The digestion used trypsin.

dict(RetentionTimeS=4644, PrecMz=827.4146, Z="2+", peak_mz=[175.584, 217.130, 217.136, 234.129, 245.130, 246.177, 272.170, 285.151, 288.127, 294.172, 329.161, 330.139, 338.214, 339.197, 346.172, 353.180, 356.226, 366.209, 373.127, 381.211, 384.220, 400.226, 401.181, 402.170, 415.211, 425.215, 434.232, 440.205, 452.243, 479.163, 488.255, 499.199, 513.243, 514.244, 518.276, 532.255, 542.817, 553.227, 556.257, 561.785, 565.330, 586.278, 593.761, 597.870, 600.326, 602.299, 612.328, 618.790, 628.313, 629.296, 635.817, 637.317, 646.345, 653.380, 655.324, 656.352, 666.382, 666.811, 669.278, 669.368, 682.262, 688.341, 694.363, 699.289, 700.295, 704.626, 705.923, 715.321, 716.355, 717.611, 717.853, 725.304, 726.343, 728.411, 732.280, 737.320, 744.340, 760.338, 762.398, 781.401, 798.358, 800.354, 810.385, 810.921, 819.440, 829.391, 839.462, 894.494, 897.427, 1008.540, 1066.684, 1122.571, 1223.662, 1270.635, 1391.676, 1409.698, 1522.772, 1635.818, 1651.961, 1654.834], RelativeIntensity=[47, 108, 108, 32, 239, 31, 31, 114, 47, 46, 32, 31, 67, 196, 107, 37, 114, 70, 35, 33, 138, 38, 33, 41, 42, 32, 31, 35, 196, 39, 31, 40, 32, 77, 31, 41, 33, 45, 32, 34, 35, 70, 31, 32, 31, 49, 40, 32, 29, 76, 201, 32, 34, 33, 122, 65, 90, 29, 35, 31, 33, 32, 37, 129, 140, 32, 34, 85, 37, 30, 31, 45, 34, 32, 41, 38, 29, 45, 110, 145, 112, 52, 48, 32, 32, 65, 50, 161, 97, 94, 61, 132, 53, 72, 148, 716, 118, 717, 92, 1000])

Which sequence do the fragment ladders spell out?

Charge 2+ and m/z 827.4146 put the neutral mass of the precursor at 1652.815 Da.

y-ion ladder, read starting at the C-terminus, from H2O plus a proton (19.018):
y(n) 381.211: +362.193 = an unread stretch
y(n) 452.243: +71.032 = A
y(n) 565.330: +113.087 = L/I
y(n) 666.382: +101.052 = T
y(n) 781.401: +115.019 = D
y(n) 894.494: +113.093 = L/I
y(n) 1008.540: +114.046 = N
y(n) 1122.571: +114.031 = N
y(n) 1409.698: +287.127 = a gap that could be M + R, or T + W
y(n) 1522.772: +113.074 = L/I
The gap from the last y ion to the whole peptide (MH+) is 131.05, which corresponds to M

Take a proton (1.007) as the start and read the b series from the N-terminus:
b2 245.130: +244.123 = a gap that could be F + P, or L/I + M
b3 346.172: +101.042 = T
b4 532.255: +186.083 = W
b6 760.338: +228.083 = a gap that could be M + P, or N + N

These singly charged ions give only part of the sequence: MLTWNNLDTLA[362.193]. I and L are not distinguished.

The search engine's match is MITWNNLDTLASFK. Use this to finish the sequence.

SFK accounts for the 362.193 gap (calc. 362.195).
Its calculated mass is 1652.823 Da, and the precursor gives 1652.815.

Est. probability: 99%
Assigned peaks:
217.136,a2
245.130,b2
346.172,b3
381.211,y3
434.232,y4-H2O
452.243,y4
514.244,b4-H2O
532.255,b4
561.785,y10++
565.330,y5
666.382,y6
760.338,b6
781.401,y7
894.494,y8
1008.540,y9
1122.571,y10
1391.676,y12-H2O
1409.698,y12
1522.772,y13